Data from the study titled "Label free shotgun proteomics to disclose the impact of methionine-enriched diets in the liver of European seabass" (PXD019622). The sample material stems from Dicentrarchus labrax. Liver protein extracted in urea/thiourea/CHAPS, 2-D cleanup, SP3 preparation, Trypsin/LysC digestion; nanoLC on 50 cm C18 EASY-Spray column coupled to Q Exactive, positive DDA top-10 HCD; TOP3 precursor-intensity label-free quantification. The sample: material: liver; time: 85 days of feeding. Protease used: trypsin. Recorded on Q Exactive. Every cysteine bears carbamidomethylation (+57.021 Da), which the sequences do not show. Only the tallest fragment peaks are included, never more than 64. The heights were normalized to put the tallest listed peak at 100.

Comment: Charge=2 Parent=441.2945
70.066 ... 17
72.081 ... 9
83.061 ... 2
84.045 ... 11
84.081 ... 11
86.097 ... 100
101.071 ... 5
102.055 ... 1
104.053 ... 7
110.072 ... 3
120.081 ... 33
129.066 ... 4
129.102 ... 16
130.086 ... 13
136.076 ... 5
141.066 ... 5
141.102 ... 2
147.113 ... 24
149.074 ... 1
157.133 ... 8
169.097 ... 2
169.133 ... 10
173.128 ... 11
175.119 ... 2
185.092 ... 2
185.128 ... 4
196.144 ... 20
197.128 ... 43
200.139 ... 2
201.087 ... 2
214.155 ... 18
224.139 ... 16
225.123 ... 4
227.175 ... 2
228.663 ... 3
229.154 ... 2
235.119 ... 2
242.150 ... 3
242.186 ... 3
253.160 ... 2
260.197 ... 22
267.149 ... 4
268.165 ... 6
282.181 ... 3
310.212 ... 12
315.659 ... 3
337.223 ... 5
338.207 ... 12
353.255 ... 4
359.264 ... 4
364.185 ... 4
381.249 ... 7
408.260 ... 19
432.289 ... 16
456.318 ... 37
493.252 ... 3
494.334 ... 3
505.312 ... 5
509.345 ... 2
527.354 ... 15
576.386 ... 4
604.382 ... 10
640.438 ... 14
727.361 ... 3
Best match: QLLAPVIK [0.99]
Chemical formula: C42H76N10O10
Share of listed intensity explained: 79%
Backbone bonds with an ion: 6 of 7
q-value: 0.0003
Protein match: IQ motif containing GTPase activating protein 2 (iqgap2, A0A8C4IQQ0)
Residues: 1077-1084
Taxon: Dicentrarchus labrax
Observed mass: 880.574 Da
Stretches of unproven order: Q1-L2
Marked peaks: 86.097 [immonium L/I], 197.128 [int(PV)], 456.318 [y(4)], 147.113 [y(1)], 260.197 [y(2)], 408.260 [b(4)-H2O], 214.155 [a(2)], 70.066 [immonium P], 129.102 [y(1)-H2O], 432.289 [prec-H2O(2+)], 224.139 [b(2)-H2O], 527.354 [y(5)], 640.438 [y(6)], 130.086 [y(1)-NH3], 338.207 [b(3)-NH3], 310.212 [int(PVI)], 84.045 [immonium Q-NH3], 84.081 [immonium K-NH3], 604.382 [b(6)-H2O], 169.133 [int(PV-CO)], 72.081 [immonium V], 157.133 [int(LA-CO)], 381.249 [int(LAPV)], 268.165 [int(APV)], 337.223 [b(3)-H2O], 101.071 [a(1)], 505.312 [b(5)-H2O], 225.123 [b(2)-NH3], 185.128 [int(LA)], 359.264 [y(3)], 228.663 [y(4)(2+)], 242.150 [b(2)], 282.181 [int(LAP)], 242.186 [y(2)-H2O], 169.097 [int(AP)], 141.102 [int(AP-CO)], 227.175 [int(LL)]